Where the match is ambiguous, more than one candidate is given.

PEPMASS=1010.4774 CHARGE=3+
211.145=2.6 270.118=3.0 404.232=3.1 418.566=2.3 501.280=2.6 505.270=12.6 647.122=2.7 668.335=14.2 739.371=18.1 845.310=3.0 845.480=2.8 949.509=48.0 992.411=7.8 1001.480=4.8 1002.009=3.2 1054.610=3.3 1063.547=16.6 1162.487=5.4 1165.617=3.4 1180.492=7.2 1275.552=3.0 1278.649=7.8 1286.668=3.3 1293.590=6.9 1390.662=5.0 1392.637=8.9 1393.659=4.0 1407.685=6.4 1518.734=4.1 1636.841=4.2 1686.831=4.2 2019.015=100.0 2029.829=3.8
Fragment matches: 404.232 y3 +QTR, 505.270 y4 +T, 668.335 y5 +Y, 739.371 y6 +A, 949.509 y8 +PL, 1063.547 y9 +N, 1278.649 y11 +NT, 1407.685 y12 +E, 992.411 b9, 1180.492 b11 +ST, 1293.590 b12 +I, 1392.637 b13 +V, 1390.662 y12-NH3, 1518.734 y13-NH3, 2019.015 y18-H2O, 1162.487 b11-H2O, 1275.552 b12-H2O, 211.145 internal PL
Match: DAN(deam)GHYYGISTIVTQENTNPLAYTQTR with an M+1 precursor
ID confidence: 0.75
Lower-ranked matches: DAN(deam)GHYYGISTIVTQ(deam)ENTNPLAYTQTR [0.15]
The extra dalton could be deamidation or an isotope peak.
Source protein: TonB-linked outer membrane protein, SusC/RagA family (SAMN05444388_101374, A0A1M5GE35)

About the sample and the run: Sample source (organism): Flavobacterium johnsoniae. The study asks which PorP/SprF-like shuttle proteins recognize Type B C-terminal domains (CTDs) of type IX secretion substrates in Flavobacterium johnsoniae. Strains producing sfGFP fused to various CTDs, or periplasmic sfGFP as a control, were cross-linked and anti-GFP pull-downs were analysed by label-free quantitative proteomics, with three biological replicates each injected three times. Sample conditions: strain: CJ1827 (streptomycin-resistant derivative of ATCC 17061); material: cell lysate; medium: Casitone Yeast Extract (CYE); extract: anti-GFP co-immunoprecipitation after DSSO cross-linking. Protease for the digest: trypsin. Instrument = Q Exactive Plus. Charge deconvolution was applied to those fragments whose charge was readable.